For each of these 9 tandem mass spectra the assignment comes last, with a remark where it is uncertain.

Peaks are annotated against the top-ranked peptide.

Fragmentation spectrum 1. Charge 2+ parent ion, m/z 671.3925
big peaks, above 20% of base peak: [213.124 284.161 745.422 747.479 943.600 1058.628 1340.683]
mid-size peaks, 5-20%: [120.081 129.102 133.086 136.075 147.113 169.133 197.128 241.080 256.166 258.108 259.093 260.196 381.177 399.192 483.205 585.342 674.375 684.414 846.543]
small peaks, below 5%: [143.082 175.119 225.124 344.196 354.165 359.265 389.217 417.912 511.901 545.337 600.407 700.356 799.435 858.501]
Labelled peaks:
y1 +K: 147.11
y2 +L: 260.20
y3 +V: 359.27
y5 +QL: 600.41
y6 +F: 747.48
y7 +V: 846.54
y8 +P: 943.60
y9 +D: 1058.63
b2 +[Formyl]-IA: 213.12
b3 +A: 284.16
b4 +D: 399.19
y1-H2O: 129.10
b4-H2O: 381.18
a3: 256.17
internal AA: 143.08
internal PV-CO: 169.13
internal PV: 197.13
internal AAD: 258.11
internal PVF: 344.20
internal FQL: 389.22
internal PVFQL: 585.34
Imm-F: 120.08
Proposed peptides:
* [Formyl]-IAADPVFQLVLK - 0.85
Molecular formula: C64H104N14O17 | Share of listed intensity explained: 68% | Taxon: Sordaria macrospora

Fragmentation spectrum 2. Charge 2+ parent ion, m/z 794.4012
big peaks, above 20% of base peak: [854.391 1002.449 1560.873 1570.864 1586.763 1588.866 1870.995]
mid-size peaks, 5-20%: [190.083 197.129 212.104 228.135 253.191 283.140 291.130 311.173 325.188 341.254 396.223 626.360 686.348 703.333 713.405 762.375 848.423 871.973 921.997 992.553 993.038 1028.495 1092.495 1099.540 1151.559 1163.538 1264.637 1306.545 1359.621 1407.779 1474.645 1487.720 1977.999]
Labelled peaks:
y10: 1092.50
y11 +A: 1163.54
y14 +PNL: 1487.72
b2 +VP: 197.13
b3 +N: 311.17
y11-CH4SO: 1099.54
b9-H2O: 848.42
Proposed peptides:
* VPNLADANAVEQAM[Oxidation]K at M+1 - 0.80

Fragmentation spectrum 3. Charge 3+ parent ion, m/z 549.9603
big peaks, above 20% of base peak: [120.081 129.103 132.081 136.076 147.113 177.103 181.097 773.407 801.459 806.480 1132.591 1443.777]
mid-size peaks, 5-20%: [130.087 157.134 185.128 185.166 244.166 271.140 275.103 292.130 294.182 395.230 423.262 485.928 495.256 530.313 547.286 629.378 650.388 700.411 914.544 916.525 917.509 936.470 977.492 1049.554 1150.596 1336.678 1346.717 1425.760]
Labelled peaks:
y1 +K: 147.11
y2 +F: 294.18
y3 +T: 395.23
y8++: 547.29
y10 +RP: 1346.72
b8: 977.49
y1-H2O: 129.10
y1-NH3: 130.09
b11-H2O: 1336.68
Imm-F: 120.08
Imm-Y: 136.08
Proposed peptides:
* FPGRPVEH[Carbamidomethyl]YLTFK - 0.40
* FPGRPVE[Carbamidomethyl]HYLTFK - 0.15
* [Carbamidomethyl]-FPGRPVEHYLTFK - 0.15

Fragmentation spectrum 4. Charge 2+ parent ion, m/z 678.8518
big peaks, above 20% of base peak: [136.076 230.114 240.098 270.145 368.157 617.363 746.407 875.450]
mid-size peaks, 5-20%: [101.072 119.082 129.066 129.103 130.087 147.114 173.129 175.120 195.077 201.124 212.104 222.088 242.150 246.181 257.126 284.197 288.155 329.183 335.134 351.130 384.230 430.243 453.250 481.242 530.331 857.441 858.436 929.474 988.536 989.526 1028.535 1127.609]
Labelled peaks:
y1 +K: 147.11
y1-H2O: 129.10
y1-NH3: 130.09
Proposed peptides:
* KADGELASEPNPK at M+1 - 0.45
* GALSEPDMPRRK - 0.20

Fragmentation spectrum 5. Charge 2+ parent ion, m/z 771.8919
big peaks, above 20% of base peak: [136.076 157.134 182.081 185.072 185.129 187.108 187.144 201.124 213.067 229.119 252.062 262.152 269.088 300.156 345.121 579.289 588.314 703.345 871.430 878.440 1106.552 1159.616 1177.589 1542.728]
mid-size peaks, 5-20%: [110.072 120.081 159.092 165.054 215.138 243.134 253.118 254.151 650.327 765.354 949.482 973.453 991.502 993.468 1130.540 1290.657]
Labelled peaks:
y1 +Y: 182.08
y2 +A: 253.12
y6: 703.35
y11: 1130.54
b2 +AL: 185.13
b3 +D: 300.16
b11: 1106.55
b12 +A: 1177.59
b13 +L: 1290.66
a2: 157.13
Imm-H: 110.07
Imm-Y: 136.08
Proposed peptides:
* ALDLGELGAHEALAY - 0.99
Molecular formula: C69H107N17O23 | Share of listed intensity explained: 39% | Taxon: Sordaria macrospora

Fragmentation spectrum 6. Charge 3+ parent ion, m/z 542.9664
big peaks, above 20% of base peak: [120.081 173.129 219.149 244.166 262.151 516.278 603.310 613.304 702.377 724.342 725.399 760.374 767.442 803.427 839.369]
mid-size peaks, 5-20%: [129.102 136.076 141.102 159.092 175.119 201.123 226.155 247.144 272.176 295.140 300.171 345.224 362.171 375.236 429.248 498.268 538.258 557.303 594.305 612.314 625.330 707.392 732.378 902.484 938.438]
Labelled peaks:
y1 +R: 175.12
y3 +GL: 345.22
y5 +PD: 557.30
y7 +PL: 767.44
b6: 613.30
b7 +F: 760.37
a7: 732.38
Imm-F: 120.08
Proposed peptides:
* RGGDINFVPLPDGLR at M+1 - 0.90
Molecular formula: C72H116N22O21 | Share of listed intensity explained: 27% | Taxon: Sordaria macrospora

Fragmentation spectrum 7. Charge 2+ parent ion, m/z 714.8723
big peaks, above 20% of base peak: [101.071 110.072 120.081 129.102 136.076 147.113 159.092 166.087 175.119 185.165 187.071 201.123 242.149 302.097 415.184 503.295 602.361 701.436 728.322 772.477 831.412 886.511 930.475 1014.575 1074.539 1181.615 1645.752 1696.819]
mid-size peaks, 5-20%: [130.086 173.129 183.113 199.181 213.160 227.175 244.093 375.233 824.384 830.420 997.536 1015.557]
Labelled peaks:
y1 +R: 175.12
y3 +TV: 375.23
y4 +Q: 503.30
y5 +V: 602.36
y6 +V: 701.44
y7 +A: 772.48
y8 +N: 886.51
y9 +Q: 1014.58
b2 +[Formyl]-SA: 187.07
b3 +D: 302.10
b4 +L: 415.18
b7 +QNA: 728.32
y9-NH3: 997.54
Imm-Q: 101.07
Proposed peptides:
* [Formyl]-SADLQNAVVQTVR - 0.75
* S[Formyl]ADLQNAVVQTVR - 0.15
Taxon: Sordaria macrospora

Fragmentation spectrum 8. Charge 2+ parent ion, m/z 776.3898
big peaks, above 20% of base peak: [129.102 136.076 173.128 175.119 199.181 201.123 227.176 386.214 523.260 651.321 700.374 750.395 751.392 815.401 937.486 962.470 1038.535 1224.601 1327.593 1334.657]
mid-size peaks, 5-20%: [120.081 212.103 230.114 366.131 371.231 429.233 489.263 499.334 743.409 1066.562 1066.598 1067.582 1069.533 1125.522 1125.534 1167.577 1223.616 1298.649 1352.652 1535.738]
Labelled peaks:
y1 +R: 175.12
y4 +SFN: 523.26
y5 +Q: 651.32
y6 +V: 750.40
y11: 1223.62
b2 +VT: 201.12
a2: 173.13
Imm-F: 120.08
Proposed peptides:
* VTQGTTS[Formyl]VVQSFNR - 0.15
* VTQGTT[Formyl]SVVQSFNR - 0.10
* VTQGT[Formyl]TSVVQSFNR - 0.10

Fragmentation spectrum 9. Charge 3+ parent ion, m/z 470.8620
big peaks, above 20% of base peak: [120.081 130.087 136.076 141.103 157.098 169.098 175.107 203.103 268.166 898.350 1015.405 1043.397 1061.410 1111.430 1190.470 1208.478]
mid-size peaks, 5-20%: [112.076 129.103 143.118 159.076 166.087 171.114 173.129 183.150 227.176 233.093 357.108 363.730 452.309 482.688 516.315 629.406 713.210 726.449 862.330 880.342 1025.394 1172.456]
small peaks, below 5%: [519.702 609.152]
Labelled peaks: -
Proposed peptides: no confident match

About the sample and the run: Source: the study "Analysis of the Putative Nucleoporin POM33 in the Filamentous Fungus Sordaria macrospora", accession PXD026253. Origin (species): Sordaria macrospora. The study asks which proteins interact with the putative nucleoporin POM33 in Sordaria macrospora, and whether it anchors the STRIPAK complex. TagRFP-T pulldowns from a POM33-TagRFP-T complemented deletion strain were compared with a free TagRFP-T control strain, with three biological replicates in two independent experiments, followed by label-free quantification. The sample was digested using trypsin. Instrument = Q Exactive HF. Note that fragments of known charge are reported as if singly charged.